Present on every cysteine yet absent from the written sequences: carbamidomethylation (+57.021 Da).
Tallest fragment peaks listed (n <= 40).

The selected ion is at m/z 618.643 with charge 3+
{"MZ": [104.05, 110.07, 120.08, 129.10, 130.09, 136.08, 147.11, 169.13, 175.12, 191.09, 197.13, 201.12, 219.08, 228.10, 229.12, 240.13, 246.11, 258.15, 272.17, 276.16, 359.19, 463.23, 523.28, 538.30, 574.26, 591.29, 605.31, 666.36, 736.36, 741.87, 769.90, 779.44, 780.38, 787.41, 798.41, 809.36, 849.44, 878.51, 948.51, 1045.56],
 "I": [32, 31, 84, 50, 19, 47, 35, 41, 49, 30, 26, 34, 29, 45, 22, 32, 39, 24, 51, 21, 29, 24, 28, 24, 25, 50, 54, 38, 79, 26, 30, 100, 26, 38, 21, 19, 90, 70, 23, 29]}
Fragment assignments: 147.11 is y1 | 276.16 is y2 | 605.31 is y5 | 736.36 is y6 | 849.44 is y7 | 948.51 is y8 | 1045.56 is y9 | 523.28 is y9^2 | 769.90 is y15^2 | 219.08 is b2 | 809.36 is b9 | 129.10 is y1-H2O | 130.09 is y1-NH3 | 258.15 is y2-H2O | 191.09 is a2 | 463.23 is int(PPPGN) | 104.05 is Imm-M
Shortlist: {"MSPPPGNAGPVIMSIEEK": "high, 99%"}
Monoisotopic mass: 1852.9063 Da | Share of listed intensity explained: 39% | Cleavages seen: 9 of 17 | From protein: Polyadenylate-binding protein 2 (PABPN1, Q86U42) | Neutral mass: 1852.907 Da

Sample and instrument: In terms of species, the sample is from Homo sapiens. The sample: material: kidney tissue; method: LC-MS/MS, Q Exactive HF. For these spectra the fragmentation method was HCD.